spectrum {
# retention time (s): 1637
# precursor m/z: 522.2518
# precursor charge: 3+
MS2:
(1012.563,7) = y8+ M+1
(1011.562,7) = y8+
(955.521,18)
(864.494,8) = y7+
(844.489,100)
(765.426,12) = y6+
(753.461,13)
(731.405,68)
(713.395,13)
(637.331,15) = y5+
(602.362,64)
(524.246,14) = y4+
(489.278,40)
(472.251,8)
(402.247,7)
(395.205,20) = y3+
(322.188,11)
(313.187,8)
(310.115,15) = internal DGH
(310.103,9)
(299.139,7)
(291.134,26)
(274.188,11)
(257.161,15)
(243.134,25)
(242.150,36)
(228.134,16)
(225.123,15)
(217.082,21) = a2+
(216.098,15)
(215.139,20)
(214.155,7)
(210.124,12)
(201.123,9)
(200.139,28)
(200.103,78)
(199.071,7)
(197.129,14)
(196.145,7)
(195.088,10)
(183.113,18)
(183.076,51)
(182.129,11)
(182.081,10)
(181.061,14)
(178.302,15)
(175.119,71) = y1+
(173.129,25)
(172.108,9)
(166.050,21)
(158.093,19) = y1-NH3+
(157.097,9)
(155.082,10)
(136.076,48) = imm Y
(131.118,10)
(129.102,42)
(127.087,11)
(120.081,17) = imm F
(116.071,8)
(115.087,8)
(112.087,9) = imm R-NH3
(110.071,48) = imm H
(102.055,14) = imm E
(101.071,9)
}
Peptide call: DEDGHFVKLEYGR 99%
Elemental formula: C69H101N19O23
Precursor mass error: +1.1 ppm
Share of listed intensity explained: 26%
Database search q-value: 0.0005
Protein match: AAA+ ATPase domain-containing protein (O3P69_001483, A0AAW0UXR1)
Residues: 618-630
Measured neutral mass: 1563.734 Da

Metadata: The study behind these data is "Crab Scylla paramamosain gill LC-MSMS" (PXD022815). Organism(s): Scylla paramamosain. Label-free proteomics of mud crab gills to study responses to low (5 ppt) and high (33 ppt) salinity compared with 25 ppt control, after 6 hours and 10 days of exposure. Three individuals per group were sampled. Proteins were cut into peptides with trypsin. Fragmentation was carried out by HCD, with Orbitrap Fusion Lumos as the instrument.